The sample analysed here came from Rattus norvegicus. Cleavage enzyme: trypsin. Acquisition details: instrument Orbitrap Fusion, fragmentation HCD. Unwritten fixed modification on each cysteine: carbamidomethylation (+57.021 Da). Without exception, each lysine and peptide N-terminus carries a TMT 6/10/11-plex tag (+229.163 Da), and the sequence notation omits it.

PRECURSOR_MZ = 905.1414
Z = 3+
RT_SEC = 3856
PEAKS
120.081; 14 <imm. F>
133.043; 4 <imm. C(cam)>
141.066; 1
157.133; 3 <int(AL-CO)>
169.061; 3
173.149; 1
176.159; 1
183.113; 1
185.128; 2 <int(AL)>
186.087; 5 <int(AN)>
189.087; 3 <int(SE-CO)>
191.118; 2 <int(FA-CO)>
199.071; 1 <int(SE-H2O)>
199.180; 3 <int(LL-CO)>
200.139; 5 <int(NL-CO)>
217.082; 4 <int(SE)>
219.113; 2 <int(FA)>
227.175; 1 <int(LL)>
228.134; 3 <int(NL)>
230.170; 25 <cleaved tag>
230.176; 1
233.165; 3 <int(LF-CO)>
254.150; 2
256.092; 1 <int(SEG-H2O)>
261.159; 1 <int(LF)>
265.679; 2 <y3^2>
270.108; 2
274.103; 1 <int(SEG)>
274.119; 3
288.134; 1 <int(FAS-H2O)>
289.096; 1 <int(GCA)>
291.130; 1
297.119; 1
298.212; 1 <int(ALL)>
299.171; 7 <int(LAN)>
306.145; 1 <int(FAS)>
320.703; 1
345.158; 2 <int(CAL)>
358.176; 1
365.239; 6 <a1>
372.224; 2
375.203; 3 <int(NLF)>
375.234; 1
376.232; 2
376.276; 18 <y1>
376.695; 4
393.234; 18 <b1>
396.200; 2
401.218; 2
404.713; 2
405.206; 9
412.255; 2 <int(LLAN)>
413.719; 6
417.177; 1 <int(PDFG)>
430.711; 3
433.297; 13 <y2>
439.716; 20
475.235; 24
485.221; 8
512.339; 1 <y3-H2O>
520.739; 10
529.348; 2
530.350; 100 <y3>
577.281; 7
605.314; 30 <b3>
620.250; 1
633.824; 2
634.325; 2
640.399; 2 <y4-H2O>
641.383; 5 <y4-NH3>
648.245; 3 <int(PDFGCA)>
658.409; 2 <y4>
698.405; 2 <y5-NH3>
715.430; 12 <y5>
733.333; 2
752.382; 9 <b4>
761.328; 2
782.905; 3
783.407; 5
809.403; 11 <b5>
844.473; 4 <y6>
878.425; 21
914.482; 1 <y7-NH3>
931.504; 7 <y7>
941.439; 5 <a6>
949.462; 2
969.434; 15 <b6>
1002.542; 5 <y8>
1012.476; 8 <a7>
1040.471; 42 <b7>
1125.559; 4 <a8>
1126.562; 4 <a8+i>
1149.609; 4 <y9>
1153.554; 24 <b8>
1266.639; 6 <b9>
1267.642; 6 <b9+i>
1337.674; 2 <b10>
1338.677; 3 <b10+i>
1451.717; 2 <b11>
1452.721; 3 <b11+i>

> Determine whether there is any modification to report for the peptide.
No.

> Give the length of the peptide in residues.
The peptide has 21 residues.

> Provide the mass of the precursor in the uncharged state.
By the relation M = (m/z − 1.00728) × 3, M is 2712.402 Da.

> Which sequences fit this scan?
  YPDFGCALLANLFASEGQPGK (very high)

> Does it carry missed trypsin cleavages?
Zero missed sites.